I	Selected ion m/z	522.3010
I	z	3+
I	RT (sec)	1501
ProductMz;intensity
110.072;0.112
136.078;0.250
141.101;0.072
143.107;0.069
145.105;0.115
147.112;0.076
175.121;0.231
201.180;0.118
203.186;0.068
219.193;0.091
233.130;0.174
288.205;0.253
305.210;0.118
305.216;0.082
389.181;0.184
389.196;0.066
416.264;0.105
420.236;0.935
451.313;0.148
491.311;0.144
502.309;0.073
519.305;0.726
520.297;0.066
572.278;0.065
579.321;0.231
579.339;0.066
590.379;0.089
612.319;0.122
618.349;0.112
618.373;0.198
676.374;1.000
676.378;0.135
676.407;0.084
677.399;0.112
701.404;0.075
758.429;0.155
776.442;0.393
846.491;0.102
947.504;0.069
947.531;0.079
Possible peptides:
  (+304.21)-DVVTGIPYQIR 99%
Modifications: an iTRAQ 8-plex tag on the N-terminus
Formula: C64[13C]7H117N18[15N]O20
Calculated mass: 1563.8927 Da
Precursor error: -7.4 ppm
Matched intensity: 60%
Bonds covered: 10 of 10
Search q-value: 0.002
Specificity: one end was not made by the enzyme
Ion assignments: y1+ = 175.12, y2+ = 288.21, y3+ = 416.26, y4+ = 579.32, y5+ = 676.38, y7+ = 846.49, y8+ = 947.53, b1+ = 420.24, b2+ = 519.31, b3+ = 618.37, b5+ = 776.44, b4-H2O+ = 701.40, b5-H2O+ = 758.43, a2+ = 491.31, a3+ = 590.38, PYQ internal = 389.18, imm. Y = 136.08, cleaved tag = 305.21

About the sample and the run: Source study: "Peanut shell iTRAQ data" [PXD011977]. The origin of the sample is Arachis hypogaea. Recorded for this sample: run type: fraction series; material: shell; extract: high-pH reversed-phase peptide fraction; itraq channels: mixed treatment conditions. The protease here was trypsin. The instrument used was TripleTOF 5600.